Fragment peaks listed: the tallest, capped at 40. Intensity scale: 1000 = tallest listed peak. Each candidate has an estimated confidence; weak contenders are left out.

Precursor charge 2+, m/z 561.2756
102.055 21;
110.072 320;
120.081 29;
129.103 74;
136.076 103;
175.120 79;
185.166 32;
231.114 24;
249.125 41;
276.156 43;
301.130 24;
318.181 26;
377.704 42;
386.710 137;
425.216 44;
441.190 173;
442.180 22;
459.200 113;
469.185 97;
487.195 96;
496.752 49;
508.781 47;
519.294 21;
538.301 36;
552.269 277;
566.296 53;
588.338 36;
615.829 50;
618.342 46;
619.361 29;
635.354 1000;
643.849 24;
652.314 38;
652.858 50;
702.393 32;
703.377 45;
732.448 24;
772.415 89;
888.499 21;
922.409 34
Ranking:
- EGYHPLSYR (confidence 99%)
PTMs: none; Elemental formula: C51H72N14O15; Backbone bonds with an ion: 6 of 8; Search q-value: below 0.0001; Species: Nitratidesulfovibrio vulgaris; Observed mass: 1120.537 Da
Annotation:
m/z 102.06: a1
m/z 110.07: imm H
m/z 136.08: imm Y
m/z 175.12: y1
m/z 301.13: internal YH
m/z 318.18: y5^2+
m/z 377.70: y6-H2O^2+
m/z 386.71: y6^2+
m/z 425.22: y3
m/z 459.20: a4
m/z 469.19: b4-H2O
m/z 487.20: b4
m/z 496.75: y8^2+
m/z 538.30: y4
m/z 552.27: p-H2O^2+
m/z 635.35: y5
m/z 772.42: y6

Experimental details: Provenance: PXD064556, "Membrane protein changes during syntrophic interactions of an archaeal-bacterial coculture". Species in the dataset: Nitratidesulfovibrio vulgaris str. Hildenborough and Methanococcus maripaludis S2. Recorded for this sample: material: whole cells; medium: CCMA medium, anaerobic, 37 °C; time: stationary phase. Proteolysis: trypsin. Fragment spectra were generated by HCD and measured on Orbitrap Exploris 480.